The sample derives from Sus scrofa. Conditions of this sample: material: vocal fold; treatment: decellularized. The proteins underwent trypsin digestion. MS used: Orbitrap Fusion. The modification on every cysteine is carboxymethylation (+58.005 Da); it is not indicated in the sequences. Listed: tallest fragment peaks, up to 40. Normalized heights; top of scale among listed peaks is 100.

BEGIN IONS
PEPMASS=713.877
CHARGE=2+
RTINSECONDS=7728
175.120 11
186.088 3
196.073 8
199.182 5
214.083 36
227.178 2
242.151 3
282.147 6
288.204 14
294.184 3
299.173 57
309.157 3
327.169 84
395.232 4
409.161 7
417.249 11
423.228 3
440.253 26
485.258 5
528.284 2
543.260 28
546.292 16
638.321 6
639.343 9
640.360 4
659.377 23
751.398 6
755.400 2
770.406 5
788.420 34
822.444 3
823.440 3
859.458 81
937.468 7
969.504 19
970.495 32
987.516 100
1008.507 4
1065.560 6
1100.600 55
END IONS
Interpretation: [+27.9949]-ANLLQAEIEELR
P(correct): 0.85
Modified residues: formylation on the N-terminus | Calculated monoisotopic mass: 1425.7464 Da | Share of listed intensity explained: 87% | Backbone bonds with an ion: 10 of 11 | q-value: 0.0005 | Observed mass: 1425.739 Da | Order taken from the database: A1-N2
Fragment ions: 175.120 -> y1, 186.088 -> a2, 196.073 -> b2-H2O, 199.182 -> int LL-CO, 214.083 -> b2, 227.178 -> int LL, 242.151 -> int LQ, 288.204 -> y2, 299.173 -> a3, 309.157 -> b3-H2O, 327.169 -> b3, 417.249 -> y3, 423.228 -> b4-NH3, 440.253 -> b4, 485.258 -> y8-H2O++, 528.284 -> y4-H2O, 546.292 -> y4, 659.377 -> y5, 770.406 -> y6-H2O, 788.420 -> y6, 859.458 -> y7, 969.504 -> y8-H2O, 970.495 -> y8-NH3, 987.516 -> y8, 1100.600 -> y9